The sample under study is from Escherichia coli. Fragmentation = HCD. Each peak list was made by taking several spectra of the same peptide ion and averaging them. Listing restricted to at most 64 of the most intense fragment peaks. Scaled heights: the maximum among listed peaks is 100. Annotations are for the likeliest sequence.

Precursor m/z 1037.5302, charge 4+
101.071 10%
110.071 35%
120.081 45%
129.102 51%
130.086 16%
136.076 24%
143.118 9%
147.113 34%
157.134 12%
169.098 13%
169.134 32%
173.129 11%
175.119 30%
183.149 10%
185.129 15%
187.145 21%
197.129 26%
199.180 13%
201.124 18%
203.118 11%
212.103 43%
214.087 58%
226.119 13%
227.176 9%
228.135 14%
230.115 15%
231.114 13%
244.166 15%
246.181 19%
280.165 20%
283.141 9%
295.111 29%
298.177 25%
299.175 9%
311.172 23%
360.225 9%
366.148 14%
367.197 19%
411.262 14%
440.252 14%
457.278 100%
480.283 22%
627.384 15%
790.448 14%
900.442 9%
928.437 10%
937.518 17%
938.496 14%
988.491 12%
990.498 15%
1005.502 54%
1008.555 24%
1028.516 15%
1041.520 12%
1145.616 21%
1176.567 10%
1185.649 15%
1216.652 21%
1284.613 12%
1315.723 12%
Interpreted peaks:
147.113 → y1
246.181 → y2
360.225 → y3
457.278 → y4
627.384 → y6
790.448 → y7
937.518 → y8
1008.555 → y9
1145.616 → y10
1216.652 → y11
1315.723 → y12
988.491 → y20++
295.111 → b2
366.148 → b3
1176.567 → b10
129.102 → y1-H2O
130.086 → y1-NH3
440.252 → y4-NH3
231.114 → b2-CH4SO
928.437 → b8-CH4SO
1041.520 → b9-CH4SO
1284.613 → b12-CH4SO
212.103 → TGA-H2O internal
230.115 → TGA internal
280.165 → PVT-H2O internal
298.177 → PVT internal
299.175 → GAAV internal
311.172 → PNV internal
411.262 → PVTI internal
101.071 → Imm-Q
110.071 → Imm-H
120.081 → Imm-F
136.076 → Imm-Y
What it could be:
1. FM[+15.9949]AQM[+15.9949]LTHIAGDKPVTILTATSGDTGAAVAHAFYGLPNVK (90%)
PTMs: oxidation on M2 and oxidation on M5
Elemental formula: C185H292N48O56S2
Intensity explained: 60%
Cleavages seen: 15 of 39
Organism: Escherichia coli
Residues the ladder does not order: F1-M2, Q4-A10, G11-A20, T21-A28, G35-L36